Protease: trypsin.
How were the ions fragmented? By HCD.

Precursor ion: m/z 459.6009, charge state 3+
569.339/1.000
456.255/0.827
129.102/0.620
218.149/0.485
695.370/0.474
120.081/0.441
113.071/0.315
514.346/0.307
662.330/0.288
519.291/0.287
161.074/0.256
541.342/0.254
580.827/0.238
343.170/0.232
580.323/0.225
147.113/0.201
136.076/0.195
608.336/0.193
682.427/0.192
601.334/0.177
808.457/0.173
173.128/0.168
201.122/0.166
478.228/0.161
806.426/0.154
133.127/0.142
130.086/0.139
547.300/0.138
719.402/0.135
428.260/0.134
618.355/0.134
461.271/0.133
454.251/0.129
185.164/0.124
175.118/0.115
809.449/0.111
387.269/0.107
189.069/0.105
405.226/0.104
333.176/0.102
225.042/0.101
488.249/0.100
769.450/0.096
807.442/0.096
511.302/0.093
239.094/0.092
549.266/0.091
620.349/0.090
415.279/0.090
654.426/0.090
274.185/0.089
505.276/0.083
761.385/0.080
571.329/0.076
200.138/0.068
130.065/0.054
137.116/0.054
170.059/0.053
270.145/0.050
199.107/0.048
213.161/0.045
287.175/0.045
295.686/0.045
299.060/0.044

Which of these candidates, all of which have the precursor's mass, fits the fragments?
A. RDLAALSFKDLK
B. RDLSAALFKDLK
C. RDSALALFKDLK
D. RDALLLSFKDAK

Choose D, RDALLLSFKDAK. b and y ions matched: 3 for A, 1 for B, 1 for C and 13 for D.

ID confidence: 99%
Marked peaks: imm. F = 120.081; y1-H2O = 129.102; y1-NH3 = 130.086; y1 = 147.113; y2-H2O = 200.138; y2-NH3 = 201.122; y2 = 218.149; y3 = 333.176; b3 = 343.170; a4 = 428.260; b4 = 456.255; y4 = 461.271; int SFKD = 478.228; a5 = 541.342; b5 = 569.339; b10²⁺ = 580.323; b10²⁺ isotope = 580.827; y5 = 608.336; a6 = 654.426; b6 = 682.427; y6 = 695.370; b7 = 769.450; y7 = 808.457